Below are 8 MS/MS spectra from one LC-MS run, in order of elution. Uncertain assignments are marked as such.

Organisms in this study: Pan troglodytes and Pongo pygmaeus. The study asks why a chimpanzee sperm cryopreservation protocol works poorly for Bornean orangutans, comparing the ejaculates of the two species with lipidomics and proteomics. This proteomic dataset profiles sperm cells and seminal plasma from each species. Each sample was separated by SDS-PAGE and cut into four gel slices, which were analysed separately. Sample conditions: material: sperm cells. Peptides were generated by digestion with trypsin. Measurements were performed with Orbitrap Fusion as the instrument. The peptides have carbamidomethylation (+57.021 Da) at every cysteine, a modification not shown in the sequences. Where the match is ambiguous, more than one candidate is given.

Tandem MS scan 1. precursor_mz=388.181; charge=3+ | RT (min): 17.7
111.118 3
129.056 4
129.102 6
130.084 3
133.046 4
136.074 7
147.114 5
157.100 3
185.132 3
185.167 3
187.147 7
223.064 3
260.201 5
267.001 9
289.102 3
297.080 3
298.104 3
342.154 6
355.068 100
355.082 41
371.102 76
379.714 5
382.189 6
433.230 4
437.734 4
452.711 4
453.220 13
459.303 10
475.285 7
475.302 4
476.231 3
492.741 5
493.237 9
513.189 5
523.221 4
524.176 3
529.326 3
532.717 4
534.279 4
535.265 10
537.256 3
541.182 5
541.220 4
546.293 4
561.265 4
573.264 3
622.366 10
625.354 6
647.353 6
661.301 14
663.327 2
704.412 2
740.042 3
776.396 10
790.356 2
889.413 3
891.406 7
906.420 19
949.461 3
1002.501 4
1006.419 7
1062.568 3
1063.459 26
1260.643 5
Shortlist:
1. CQDHYAQLK 65%
2. something else 35%
Annotated peaks: y1-18 = 129.102, y1-17 = 130.084, a1 = 133.046, imm(Y) = 136.074, y1 = 147.114, y2 = 260.201, b2 = 289.102, precursor-18^3+ = 382.189, y7^2+ = 437.734, y4 = 459.303, y8-18^2+ = 492.741, y8-17^2+ = 493.237, b4 = 541.182, y5 = 622.366, y8 = 1002.501

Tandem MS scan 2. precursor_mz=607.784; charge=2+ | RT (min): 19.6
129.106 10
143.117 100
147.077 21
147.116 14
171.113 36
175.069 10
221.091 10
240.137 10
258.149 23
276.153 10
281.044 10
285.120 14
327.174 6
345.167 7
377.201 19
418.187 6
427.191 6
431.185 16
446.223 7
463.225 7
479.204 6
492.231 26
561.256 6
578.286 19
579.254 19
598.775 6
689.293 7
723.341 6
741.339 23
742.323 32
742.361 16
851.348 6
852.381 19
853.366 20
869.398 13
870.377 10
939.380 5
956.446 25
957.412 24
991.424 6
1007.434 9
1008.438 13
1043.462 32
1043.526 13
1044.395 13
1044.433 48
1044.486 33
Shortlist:
1. GLSSQYSN(+0.98)TEK 50%
2. GISSQYSN(+0.98)TEK 50%
Annotated peaks (first sequence): a2 = 143.117, internal SS-28 = 147.077, b2 = 171.113, internal SS = 175.069, b3-18 = 240.137, b3 = 258.149, y2 = 276.153, y3 = 377.201, y8^2+ = 479.204, y4 = 492.231, y5-18 = 561.256, y5 = 579.254, precursor-18^2+ = 598.775, b7 = 723.341, y6 = 742.323, y7-18 = 852.381, y7-17 = 853.366, y7 = 870.377, y8 = 957.412, y9 = 1044.433

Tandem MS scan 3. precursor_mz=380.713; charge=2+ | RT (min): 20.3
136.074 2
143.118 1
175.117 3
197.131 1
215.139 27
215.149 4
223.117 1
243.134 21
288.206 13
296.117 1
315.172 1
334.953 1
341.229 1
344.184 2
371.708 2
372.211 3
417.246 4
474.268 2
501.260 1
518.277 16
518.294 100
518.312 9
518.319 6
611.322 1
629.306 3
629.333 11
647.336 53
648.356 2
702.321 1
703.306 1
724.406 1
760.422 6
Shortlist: no confident match

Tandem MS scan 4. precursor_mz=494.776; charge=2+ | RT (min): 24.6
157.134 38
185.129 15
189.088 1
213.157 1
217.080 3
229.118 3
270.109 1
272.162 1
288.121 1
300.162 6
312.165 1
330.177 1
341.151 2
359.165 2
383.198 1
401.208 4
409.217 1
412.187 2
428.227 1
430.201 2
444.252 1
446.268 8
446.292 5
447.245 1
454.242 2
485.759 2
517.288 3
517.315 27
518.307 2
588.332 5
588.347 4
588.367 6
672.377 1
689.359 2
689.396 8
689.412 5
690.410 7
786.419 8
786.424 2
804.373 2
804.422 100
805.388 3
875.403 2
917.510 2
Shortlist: none found

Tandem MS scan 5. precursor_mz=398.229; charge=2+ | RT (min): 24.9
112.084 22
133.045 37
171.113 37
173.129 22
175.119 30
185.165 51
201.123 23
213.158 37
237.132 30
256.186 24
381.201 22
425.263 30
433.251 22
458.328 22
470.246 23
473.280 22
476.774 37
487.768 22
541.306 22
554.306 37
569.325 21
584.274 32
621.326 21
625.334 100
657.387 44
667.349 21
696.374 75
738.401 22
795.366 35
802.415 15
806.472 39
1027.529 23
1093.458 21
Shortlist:
1. VAAELHR 98%
Molecular formula: C34H58N12O10 | Explained intensity: 32% | Bonds covered: 5 of 6 | Stretches of unproven order: L5-H6
Annotated peaks: b2 = 171.113, y1 = 175.119, y3 = 425.263, y4 = 554.306, b6 = 621.326, y5 = 625.334, y6 = 696.374

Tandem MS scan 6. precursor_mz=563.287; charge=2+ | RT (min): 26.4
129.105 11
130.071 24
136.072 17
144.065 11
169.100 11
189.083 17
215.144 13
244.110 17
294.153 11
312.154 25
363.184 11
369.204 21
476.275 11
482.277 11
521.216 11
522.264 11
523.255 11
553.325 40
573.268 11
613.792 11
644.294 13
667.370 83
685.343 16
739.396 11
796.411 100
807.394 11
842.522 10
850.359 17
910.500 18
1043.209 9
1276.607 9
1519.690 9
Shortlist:
1. LSEENQHLR 45%
2. something else 55%
Annotated peaks: b3-18 = 312.154, y4 = 553.325, y5 = 667.370, y6 = 796.411

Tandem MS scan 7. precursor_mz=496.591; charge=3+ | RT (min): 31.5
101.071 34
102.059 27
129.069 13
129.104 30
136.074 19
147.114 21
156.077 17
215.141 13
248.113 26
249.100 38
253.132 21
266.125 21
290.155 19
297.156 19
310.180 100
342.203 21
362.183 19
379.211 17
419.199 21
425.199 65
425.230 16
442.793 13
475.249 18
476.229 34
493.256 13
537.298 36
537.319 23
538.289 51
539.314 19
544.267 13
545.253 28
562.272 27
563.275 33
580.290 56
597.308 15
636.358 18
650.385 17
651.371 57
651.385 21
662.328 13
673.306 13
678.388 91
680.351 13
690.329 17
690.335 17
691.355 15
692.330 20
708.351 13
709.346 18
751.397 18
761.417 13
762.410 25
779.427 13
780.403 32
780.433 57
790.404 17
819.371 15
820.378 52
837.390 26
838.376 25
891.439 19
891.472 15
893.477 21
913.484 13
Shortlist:
1. QHLGGSQELLN(+0.98)YK 99%
Molecular formula: C65H102N18O22 | Explained intensity: 55% | Bonds covered: 11 of 12 | From protein: Semenogelin-2 (SEMG2, P0C7A5) | Stretches of unproven order: none
Annotated peaks: a1 = 101.071, y1-18 = 129.104, imm(Y) = 136.074, y1 = 147.114, b2-18 = 248.113, b2-17 = 249.100, b2 = 266.125, y2 = 310.180, internal LLN(+0.98) = 342.203, b3-17 = 362.183, b3 = 379.211, b8^2+ = 419.199, y3 = 425.199, b5-18 = 475.249, b5-17 = 476.229, b5 = 493.256, y4 = 538.289, b6-18 = 562.272, b6 = 580.290, y5 = 651.371, b12-18^2+ = 662.328, y12^2+ = 680.351, b7-18 = 690.329, b7 = 708.351, y6-18 = 762.410, y6 = 780.403, b8-18 = 819.371, b8-17 = 820.378, b8 = 837.390, y7-17 = 891.439

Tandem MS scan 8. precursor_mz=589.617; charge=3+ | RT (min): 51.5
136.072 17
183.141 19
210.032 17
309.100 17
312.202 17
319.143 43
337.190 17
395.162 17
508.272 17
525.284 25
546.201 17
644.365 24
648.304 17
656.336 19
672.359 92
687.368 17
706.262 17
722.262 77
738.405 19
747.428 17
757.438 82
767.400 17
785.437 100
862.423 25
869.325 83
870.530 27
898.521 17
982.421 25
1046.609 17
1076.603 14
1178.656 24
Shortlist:
1. RPPSSFLLFCQDHY 90%
Molecular formula: C81H115N21O22S | Explained intensity: 60% | Bonds covered: 6 of 13 | From protein: High mobility group protein B4 (CK820_G0048876, A0A2J8JC71) | Stretches of unproven order: R1-S5, C10-D12, H13-Y14
Annotated peaks: y2 = 319.143, b5 = 525.284, b6 = 672.359, y5 = 722.262, a7 = 757.438, b7 = 785.437, y6 = 869.325, a8 = 870.530, b8 = 898.521, y7 = 982.421